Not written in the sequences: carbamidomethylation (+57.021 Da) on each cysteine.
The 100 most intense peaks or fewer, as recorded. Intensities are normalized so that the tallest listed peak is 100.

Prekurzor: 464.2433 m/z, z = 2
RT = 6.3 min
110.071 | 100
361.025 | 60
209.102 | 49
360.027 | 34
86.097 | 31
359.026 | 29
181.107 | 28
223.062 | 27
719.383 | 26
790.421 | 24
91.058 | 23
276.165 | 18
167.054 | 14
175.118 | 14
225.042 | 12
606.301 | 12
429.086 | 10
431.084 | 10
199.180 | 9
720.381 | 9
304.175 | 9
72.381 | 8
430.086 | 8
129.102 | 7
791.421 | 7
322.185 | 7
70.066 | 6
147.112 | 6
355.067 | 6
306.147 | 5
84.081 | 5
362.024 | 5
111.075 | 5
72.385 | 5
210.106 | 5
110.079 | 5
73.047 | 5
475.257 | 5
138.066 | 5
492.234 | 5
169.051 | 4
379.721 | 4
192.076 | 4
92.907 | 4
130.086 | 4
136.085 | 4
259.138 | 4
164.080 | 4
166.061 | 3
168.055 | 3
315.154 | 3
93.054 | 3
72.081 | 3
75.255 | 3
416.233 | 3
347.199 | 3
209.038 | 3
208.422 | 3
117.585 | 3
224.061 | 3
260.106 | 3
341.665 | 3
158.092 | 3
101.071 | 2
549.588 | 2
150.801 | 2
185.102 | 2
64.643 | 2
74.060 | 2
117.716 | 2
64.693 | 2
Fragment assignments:
175.12,y1
276.17,y2
347.20,y3
475.26,y4
606.30,y5
719.38,y6
790.42,y7
209.10,b2
322.19,b3
158.09,y1-17
259.14,y2-17
304.18,b3-18
181.11,a2
260.11,internal-MQ
74.06,immonium T
86.10,immonium L/I
101.07,immonium Q
110.07,immonium H
111.08,immonium H iso1
210.11,b2 iso1
720.38,y6 iso1
791.42,y7 iso1
Call: HAIMQATR
Confidence in the match: almost certain
Modifications: none; Formula: C38H66N14O11S; Theoretical neutral mass: 926.4756 Da; Explained intensity: 49%; Bond coverage: 7 of 7; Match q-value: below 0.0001; Source protein: Aspartate--tRNA(Asp/Asn) ligase (aspS, A0A0K2GA72); Location: 147-154; Taxon: Nitrospira moscoviensis; Neutral mass: 926.472 Da; Stretches of unproven order: none

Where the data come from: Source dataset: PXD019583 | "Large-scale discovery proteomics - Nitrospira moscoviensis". Derived from Nitrospira moscoviensis. Sample conditions: run type: fraction series; strain: M-1; genome: NZ_CP011801.1; material: cells; medium: NOB mineral salts medium with nitrite; setting: membrane bioreactor, steady state; extract: soluble protein fraction, high pH reversed-phase fractionated; fraction: high pH fraction 8. Digestion protease: trypsin. The instrument in this experiment was Q Exactive.